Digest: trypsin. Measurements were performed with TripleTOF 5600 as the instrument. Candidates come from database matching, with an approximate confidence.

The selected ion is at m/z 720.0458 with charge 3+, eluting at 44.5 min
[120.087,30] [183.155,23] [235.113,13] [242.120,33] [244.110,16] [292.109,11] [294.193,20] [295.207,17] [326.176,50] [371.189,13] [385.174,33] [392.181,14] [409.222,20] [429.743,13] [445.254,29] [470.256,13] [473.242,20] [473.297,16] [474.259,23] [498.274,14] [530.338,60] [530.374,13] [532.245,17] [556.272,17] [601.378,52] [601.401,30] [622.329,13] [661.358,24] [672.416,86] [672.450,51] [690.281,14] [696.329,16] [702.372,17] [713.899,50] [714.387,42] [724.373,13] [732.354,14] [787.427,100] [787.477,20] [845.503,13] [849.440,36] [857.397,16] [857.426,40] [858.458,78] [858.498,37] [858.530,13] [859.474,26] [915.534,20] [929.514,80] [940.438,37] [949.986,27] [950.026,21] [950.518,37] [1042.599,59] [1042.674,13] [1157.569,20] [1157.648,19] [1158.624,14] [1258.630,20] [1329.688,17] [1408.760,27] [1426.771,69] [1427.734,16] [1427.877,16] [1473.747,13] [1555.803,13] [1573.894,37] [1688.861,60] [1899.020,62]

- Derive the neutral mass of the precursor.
  The neutral mass is 2157.116 Da, from (m/z − 1.00728) × 3.

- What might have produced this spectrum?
  #1 ASTPLDFPATDLAADAAGGKIR (confident, 99%)

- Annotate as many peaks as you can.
  242.120 -> b3-H2O; 326.176 -> internal PLD; 371.189 -> internal DLAA; 385.174 -> internal PATD; 429.743 -> y9^2+; 470.256 -> b5; 473.242 -> internal PLDF; 530.338 -> y5; 601.378 -> y6; 672.416 -> y7; 713.899 -> y15^2+; 714.387 -> precursor-NH3^3+; 732.354 -> b7; 787.427 -> y8; 858.498 -> y9; 929.514 -> y10; 949.986 -> y19^2+; 1042.599 -> y11; 1157.648 -> y12; 1258.630 -> y13; 1329.688 -> y14; 1408.760 -> y15-H2O; 1426.771 -> y15; 1555.803 -> y16-H2O; 1573.894 -> y16; 1688.861 -> y17; 1899.020 -> y19